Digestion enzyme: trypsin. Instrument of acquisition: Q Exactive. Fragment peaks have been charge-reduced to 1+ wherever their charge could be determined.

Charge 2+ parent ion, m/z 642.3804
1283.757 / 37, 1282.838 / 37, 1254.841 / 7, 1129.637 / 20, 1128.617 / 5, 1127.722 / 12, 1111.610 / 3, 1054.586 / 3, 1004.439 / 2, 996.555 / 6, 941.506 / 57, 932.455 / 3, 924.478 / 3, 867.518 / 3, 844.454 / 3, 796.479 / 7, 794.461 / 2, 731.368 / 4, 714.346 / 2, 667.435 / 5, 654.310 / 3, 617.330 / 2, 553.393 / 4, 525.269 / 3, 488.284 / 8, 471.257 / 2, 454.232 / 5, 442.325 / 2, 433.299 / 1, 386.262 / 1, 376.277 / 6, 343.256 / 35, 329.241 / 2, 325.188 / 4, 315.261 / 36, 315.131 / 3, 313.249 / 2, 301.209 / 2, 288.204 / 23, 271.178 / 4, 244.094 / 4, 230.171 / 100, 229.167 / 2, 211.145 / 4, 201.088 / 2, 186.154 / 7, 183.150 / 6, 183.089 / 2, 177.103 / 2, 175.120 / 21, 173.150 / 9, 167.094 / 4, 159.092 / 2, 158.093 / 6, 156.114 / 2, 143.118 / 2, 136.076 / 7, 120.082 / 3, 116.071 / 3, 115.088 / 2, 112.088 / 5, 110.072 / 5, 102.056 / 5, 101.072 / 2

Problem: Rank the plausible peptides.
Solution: (tmt)-IPINEAELR (confidence 99%)

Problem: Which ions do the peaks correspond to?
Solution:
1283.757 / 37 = precursor, 1282.838 / 37 = unknown, 1254.841 / 7 = unknown, 1129.637 / 20 = unknown, 1128.617 / 5 = unknown, 1127.722 / 12 = unknown, 1111.610 / 3 = unknown, 1054.586 / 3 = unknown, 1004.439 / 2 = unknown, 996.555 / 6 = b7, 941.506 / 57 = y8, 932.455 / 3 = unknown, 924.478 / 3 = y8-17, 867.518 / 3 = b6, 844.454 / 3 = y7, 796.479 / 7 = b5, 794.461 / 2 = unknown, 731.368 / 4 = y6, 714.346 / 2 = y6-17, 667.435 / 5 = b4, 654.310 / 3 = PINEAE internal, 617.330 / 2 = y5, 553.393 / 4 = b3, 525.269 / 3 = PINEA internal, 488.284 / 8 = y4, 471.257 / 2 = y8^2+, 454.232 / 5 = PINE internal, 442.325 / 2 = unknown, 433.299 / 1 = unknown, 386.262 / 1 = unknown, 376.277 / 6 = unknown, 343.256 / 35 = b1, 329.241 / 2 = unknown, 325.188 / 4 = PIN internal, 315.261 / 36 = a1, 315.131 / 3 = NEA internal, 313.249 / 2 = unknown, 301.209 / 2 = unknown, 288.204 / 23 = y2, 271.178 / 4 = y2-17, 244.094 / 4 = unknown, 230.171 / 100 = intact tag, 229.167 / 2 = unknown, 211.145 / 4 = unknown, 201.088 / 2 = unknown, 186.154 / 7 = unknown, 183.150 / 6 = unknown, 183.089 / 2 = unknown, 177.103 / 2 = unknown, 175.120 / 21 = y1, 173.150 / 9 = unknown, 167.094 / 4 = unknown, 159.092 / 2 = unknown, 158.093 / 6 = y1-17, 156.114 / 2 = unknown, 143.118 / 2 = unknown, 136.076 / 7 = unknown, 120.082 / 3 = unknown, 116.071 / 3 = unknown, 115.088 / 2 = unknown, 112.088 / 5 = imm. R-17, 110.072 / 5 = unknown, 102.056 / 5 = imm. E, 101.072 / 2 = unknown

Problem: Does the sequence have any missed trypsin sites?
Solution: None were missed.

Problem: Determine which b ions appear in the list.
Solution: b1, b3, b4, b5, b6 and b7.

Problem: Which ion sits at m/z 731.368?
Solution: The ion y6 gives the peak at m/z 731.368; it corresponds to the last 6 residues (NEAELR), charge 1+.

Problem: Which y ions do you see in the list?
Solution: y1, y2, y4, y5, y6, y7 and y8.